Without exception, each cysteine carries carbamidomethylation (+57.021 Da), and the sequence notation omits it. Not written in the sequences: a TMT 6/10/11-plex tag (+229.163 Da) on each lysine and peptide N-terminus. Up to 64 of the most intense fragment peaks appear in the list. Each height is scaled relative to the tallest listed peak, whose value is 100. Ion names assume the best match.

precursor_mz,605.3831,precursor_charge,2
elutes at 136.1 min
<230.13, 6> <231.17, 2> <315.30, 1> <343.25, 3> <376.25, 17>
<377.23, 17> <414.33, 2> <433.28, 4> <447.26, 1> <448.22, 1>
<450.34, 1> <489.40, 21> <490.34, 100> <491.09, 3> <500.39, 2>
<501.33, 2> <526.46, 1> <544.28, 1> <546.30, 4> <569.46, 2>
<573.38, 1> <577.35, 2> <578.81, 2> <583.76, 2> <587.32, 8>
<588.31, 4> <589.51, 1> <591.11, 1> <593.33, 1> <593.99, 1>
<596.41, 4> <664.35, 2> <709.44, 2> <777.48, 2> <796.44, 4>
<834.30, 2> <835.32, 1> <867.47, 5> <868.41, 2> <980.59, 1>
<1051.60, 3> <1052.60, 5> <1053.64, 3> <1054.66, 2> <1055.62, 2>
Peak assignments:
343.25: b1
376.25: y1
414.33: b2
433.28: y2
501.33: b3
546.30: y3
596.41: precursor-H2O^2
664.35: b4
709.44: y4
777.48: b5
796.44: y5
867.47: y6
868.41: y6+i
Matches:
1. LASYLGK [confident]
Modifications: only the fixed ones | Elemental formula: C51[13C]8H98N10[15N]2O14 | Calculated monoisotopic mass: 1208.7535 Da | Cleavages seen: 6 of 6 | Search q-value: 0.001 | Source protein: Keratin, type I cytoskeletal 12 (Krt12, Q64291) | Taxon: Mus musculus | Precursor neutral mass: 1208.752 Da

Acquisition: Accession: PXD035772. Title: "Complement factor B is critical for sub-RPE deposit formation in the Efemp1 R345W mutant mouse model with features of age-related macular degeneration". Sample species: Mus musculus. Proteins were subjected to digestion with trypsin. The instrument in this experiment was Orbitrap Fusion Lumos; ions were fragmented by CID. Fragment masses are of low resolution, good to about 0.5 m/z.